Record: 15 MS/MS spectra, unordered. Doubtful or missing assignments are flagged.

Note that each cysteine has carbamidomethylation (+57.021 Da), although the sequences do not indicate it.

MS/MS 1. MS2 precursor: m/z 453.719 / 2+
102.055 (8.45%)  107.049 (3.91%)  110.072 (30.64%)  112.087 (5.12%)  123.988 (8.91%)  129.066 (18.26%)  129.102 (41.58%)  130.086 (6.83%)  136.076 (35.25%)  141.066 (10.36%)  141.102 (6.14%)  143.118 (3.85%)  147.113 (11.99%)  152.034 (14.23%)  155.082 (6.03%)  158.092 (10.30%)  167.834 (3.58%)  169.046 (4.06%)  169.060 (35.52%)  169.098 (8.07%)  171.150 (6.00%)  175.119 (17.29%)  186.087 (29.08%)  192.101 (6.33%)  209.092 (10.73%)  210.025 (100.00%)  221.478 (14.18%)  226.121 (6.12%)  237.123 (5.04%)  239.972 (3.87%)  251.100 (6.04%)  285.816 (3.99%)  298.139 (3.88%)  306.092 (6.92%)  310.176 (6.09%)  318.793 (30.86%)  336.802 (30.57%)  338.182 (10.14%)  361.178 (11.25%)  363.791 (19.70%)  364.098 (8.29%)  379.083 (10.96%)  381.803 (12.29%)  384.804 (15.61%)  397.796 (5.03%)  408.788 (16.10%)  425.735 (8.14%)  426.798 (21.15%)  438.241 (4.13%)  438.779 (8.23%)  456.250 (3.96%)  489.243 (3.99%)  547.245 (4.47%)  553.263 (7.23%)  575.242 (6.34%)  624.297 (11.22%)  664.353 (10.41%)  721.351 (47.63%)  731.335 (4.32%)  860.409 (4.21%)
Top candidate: GQPGESGFK - more likely than not, 75%
Marked peaks: y1 147.11, y6 624.30, y7 721.35, y7²⁺ 361.18, b2 186.09, y1-H2O 129.10, y1-NH3 130.09, b2-NH3 169.06, a2 158.09, PGESGF internal 575.24, immonium E 102.06

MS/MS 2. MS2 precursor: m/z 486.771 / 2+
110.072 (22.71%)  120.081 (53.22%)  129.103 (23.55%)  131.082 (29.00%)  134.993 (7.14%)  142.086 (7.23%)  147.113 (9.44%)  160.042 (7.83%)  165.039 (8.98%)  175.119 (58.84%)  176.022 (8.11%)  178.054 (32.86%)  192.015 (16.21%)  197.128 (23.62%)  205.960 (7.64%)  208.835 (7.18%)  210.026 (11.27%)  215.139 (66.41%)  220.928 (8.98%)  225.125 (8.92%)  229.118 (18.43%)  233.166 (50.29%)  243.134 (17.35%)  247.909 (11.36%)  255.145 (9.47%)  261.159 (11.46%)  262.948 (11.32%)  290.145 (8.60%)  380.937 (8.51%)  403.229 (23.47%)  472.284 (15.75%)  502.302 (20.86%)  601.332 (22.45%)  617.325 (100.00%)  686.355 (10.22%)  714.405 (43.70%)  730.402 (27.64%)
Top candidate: ELIDVLDR - highly likely, 95%
Marked peaks: y1 175.12, y2 290.15, y3 403.23, y4 502.30, y5 617.33, y6 730.40, b2 243.13, b2-H2O 225.13, a2 215.14, ID internal 229.12

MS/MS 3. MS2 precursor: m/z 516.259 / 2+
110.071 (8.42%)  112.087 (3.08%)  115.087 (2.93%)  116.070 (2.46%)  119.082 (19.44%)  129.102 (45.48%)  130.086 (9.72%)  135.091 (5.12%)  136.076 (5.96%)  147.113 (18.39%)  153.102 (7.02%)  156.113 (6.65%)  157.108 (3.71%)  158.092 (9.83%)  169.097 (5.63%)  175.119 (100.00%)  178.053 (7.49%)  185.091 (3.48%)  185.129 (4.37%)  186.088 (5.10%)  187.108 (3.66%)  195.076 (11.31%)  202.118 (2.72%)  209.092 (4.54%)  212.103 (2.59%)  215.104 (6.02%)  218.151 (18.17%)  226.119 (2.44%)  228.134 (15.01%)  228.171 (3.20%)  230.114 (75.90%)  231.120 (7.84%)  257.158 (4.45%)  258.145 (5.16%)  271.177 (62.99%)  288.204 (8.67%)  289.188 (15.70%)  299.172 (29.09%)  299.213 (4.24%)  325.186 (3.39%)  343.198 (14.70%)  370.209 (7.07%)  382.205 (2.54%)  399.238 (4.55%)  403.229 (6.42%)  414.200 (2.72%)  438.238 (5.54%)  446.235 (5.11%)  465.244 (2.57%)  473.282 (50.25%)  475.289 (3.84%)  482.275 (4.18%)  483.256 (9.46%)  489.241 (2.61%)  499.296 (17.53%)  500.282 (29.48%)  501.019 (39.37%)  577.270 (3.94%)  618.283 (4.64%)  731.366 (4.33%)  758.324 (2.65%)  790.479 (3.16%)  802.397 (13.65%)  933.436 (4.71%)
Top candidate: TQALEEANR - more likely than not, 80%
Marked peaks: y1 175.12, y4 489.24, y5 618.28, y6 731.37, y7 802.40, b2 230.11, y1-H2O 157.11, y1-NH3 158.09, b2-H2O 212.10, a2 202.12, immonium R-NH3 112.09

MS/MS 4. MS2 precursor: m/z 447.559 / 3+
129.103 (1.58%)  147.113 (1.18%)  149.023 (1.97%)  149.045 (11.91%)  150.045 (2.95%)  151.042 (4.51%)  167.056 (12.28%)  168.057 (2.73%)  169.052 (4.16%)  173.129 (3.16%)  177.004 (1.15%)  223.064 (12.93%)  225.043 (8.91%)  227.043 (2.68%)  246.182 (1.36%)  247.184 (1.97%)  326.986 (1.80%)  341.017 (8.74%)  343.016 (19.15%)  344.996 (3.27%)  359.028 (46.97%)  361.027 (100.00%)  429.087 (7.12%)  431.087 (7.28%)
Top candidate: no confident match

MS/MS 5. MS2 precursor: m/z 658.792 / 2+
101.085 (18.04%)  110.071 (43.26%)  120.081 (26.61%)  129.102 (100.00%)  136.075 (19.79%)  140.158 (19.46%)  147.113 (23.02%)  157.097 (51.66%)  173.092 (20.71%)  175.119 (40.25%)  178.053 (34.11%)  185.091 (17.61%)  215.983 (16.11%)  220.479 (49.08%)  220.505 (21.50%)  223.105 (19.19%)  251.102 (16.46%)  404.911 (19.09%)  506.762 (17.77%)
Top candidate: none found

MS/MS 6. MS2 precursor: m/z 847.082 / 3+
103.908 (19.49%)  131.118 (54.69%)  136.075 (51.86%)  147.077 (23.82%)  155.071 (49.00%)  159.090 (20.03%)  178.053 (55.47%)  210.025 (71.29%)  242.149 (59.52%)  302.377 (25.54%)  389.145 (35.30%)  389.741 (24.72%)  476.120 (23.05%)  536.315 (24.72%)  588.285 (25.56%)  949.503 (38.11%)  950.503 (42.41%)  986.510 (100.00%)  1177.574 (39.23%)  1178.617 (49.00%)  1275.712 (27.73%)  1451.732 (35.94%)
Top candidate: unidentified

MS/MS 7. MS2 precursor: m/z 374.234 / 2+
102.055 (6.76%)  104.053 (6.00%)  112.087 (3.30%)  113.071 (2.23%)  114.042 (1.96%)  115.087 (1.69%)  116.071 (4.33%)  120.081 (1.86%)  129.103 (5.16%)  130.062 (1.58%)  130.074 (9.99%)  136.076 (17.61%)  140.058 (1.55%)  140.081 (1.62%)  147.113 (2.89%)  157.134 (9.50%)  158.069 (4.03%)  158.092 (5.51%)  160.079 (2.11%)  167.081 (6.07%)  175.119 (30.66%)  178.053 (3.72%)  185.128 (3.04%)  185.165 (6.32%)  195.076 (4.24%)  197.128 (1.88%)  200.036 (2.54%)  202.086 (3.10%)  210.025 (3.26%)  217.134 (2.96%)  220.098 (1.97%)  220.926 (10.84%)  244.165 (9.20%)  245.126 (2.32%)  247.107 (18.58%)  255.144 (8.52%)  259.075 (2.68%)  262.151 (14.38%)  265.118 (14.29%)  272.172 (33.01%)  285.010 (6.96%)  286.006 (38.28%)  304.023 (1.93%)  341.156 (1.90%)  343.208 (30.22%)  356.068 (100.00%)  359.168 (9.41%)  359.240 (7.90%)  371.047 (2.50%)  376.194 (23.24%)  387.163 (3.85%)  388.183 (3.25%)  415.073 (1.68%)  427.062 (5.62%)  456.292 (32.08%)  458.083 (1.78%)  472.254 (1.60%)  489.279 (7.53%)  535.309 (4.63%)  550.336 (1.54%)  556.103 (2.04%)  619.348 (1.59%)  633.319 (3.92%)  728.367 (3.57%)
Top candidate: unidentified

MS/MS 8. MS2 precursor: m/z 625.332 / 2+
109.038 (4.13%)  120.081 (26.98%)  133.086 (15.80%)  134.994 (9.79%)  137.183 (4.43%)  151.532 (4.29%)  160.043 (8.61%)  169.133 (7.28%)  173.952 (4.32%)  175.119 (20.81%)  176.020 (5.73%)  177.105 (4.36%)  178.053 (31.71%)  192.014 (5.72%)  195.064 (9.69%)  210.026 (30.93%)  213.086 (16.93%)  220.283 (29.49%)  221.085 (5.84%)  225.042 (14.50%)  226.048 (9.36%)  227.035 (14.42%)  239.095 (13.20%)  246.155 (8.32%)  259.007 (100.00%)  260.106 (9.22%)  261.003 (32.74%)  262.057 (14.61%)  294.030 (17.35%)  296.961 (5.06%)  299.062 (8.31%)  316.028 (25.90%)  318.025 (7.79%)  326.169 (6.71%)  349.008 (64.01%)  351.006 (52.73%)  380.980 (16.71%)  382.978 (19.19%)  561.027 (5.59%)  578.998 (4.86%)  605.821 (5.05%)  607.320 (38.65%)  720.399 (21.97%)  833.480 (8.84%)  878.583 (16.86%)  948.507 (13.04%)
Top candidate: FGPDLLGFLDR - highly likely, 95%
Marked peaks: y1 175.12, y5 607.32, y6 720.40, y7 833.48, y8 948.51, a2 177.11, immonium F 120.08

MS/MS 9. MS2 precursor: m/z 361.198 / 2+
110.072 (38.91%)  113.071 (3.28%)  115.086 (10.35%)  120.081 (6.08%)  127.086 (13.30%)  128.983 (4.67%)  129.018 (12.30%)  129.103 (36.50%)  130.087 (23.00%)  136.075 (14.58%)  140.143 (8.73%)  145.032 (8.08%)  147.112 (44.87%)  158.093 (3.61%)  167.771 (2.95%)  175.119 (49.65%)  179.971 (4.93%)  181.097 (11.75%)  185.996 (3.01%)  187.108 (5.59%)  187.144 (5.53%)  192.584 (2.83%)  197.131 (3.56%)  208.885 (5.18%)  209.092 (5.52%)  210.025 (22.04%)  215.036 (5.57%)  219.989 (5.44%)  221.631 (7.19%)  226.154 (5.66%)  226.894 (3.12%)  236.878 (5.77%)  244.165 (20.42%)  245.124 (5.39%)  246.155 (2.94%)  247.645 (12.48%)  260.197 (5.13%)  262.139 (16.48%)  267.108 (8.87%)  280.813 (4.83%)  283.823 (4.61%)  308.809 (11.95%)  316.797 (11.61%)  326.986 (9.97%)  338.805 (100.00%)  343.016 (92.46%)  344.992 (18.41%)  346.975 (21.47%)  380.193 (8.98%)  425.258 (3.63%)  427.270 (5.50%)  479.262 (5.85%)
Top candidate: no confident match

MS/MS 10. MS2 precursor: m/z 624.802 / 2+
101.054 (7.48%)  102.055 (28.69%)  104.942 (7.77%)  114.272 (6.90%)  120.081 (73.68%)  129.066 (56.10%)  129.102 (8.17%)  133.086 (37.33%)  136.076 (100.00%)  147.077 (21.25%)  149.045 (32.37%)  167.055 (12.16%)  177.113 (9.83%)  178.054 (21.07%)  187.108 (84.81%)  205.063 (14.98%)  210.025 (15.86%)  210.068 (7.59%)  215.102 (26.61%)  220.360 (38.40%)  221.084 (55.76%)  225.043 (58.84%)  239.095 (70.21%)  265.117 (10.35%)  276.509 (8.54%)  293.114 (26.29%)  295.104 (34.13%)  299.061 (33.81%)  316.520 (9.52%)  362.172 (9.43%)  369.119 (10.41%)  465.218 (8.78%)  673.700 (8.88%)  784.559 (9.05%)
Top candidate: none found

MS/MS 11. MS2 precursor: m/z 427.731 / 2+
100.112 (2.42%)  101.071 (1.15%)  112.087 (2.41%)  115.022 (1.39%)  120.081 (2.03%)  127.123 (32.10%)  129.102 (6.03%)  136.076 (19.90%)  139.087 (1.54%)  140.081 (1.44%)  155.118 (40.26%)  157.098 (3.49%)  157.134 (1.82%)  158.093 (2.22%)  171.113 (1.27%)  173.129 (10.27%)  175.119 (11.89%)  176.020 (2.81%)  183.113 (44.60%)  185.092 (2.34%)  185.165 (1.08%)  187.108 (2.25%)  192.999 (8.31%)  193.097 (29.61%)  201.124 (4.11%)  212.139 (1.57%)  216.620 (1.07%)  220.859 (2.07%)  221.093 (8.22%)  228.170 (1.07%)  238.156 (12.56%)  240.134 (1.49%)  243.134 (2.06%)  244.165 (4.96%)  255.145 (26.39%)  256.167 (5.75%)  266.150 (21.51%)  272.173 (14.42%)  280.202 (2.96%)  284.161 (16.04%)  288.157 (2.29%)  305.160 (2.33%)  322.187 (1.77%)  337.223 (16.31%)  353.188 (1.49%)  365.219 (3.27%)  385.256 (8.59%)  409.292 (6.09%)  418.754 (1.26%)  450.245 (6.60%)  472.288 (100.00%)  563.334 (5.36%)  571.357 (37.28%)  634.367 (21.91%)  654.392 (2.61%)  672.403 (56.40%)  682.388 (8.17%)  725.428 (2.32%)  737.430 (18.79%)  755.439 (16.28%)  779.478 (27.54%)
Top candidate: GYALQFR - highly likely, 85%
Marked peaks: y1 175.12, y2 322.19, y3 450.25, y4 563.33, y5 634.37, b2 221.09, y1-NH3 158.09, y2-NH3 305.16, a2 193.10, immonium Q 101.07, immonium R-NH3 112.09, immonium F 120.08, immonium Y 136.08

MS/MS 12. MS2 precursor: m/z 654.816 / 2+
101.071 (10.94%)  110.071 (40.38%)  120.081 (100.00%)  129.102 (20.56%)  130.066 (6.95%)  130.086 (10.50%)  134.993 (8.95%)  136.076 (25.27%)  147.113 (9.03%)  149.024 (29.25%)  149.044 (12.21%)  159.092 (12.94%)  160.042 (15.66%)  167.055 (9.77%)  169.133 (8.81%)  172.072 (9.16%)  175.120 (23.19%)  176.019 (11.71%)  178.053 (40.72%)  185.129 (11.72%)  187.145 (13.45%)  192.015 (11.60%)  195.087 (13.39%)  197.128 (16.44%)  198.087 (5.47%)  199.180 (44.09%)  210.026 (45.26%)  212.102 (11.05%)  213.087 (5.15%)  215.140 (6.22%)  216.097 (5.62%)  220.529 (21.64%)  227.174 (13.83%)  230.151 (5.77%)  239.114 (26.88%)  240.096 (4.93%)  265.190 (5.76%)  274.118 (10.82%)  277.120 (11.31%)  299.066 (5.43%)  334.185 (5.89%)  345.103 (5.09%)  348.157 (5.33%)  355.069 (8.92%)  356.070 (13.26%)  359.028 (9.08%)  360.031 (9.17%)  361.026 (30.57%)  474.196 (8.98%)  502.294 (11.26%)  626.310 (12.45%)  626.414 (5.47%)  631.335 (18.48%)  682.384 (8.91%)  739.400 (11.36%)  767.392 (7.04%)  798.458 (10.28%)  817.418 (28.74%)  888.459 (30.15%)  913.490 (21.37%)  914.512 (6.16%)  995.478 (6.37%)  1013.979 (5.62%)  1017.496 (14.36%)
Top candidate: GSFEAWEEVVR - highly likely, 95%
Marked peaks: y1 175.12, y4 502.29, y5 631.34, y6 817.42, y7 888.46, y8 1017.50, y10²⁺ 626.31, b3-H2O 274.12, b5-H2O 474.20, FEA internal 348.16, immonium F 120.08, immonium W 159.09

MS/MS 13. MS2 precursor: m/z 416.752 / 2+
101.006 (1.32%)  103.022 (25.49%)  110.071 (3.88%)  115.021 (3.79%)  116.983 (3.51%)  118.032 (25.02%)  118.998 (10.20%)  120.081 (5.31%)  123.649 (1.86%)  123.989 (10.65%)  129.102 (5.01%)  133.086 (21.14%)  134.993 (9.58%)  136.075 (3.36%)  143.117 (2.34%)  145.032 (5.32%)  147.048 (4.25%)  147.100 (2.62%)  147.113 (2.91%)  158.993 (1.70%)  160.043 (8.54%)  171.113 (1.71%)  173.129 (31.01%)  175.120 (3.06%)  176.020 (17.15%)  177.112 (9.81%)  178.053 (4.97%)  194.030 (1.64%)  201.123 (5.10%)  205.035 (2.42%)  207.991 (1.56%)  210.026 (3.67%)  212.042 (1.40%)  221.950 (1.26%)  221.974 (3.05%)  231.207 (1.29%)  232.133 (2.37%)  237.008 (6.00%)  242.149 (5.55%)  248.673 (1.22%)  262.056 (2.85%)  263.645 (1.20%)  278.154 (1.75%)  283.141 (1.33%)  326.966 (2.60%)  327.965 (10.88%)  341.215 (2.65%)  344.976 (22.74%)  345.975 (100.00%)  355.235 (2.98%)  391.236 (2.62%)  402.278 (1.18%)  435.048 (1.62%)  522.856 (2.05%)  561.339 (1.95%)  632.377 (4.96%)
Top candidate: SLAVALMK - more likely than not, 65%
Marked peaks: y1 147.11, y2 278.15, y3 391.24, y5 561.34, y6 632.38, b2 201.12, y1-H2O 129.10, a2 173.13

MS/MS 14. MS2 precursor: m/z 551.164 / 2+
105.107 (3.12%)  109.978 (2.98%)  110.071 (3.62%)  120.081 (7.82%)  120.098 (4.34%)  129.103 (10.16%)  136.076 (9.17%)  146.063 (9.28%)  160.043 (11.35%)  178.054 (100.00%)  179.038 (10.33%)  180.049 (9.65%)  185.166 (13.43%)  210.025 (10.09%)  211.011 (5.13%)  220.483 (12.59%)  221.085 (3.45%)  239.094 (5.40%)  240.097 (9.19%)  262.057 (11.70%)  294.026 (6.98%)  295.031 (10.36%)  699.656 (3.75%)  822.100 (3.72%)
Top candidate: unidentified

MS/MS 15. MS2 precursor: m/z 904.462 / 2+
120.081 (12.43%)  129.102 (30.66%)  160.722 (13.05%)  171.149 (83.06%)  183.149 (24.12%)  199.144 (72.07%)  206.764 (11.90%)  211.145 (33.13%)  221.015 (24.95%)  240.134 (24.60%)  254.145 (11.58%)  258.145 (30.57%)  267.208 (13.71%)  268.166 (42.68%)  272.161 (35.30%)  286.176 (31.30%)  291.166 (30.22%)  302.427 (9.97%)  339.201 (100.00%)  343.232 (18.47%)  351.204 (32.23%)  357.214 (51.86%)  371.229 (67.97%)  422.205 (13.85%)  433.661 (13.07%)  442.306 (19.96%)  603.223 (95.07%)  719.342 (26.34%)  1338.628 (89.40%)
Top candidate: unassigned

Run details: The peptides come from proteins digested with trypsin. Data acquired on Orbitrap Fusion. Note that fragments of known charge are reported as if singly charged.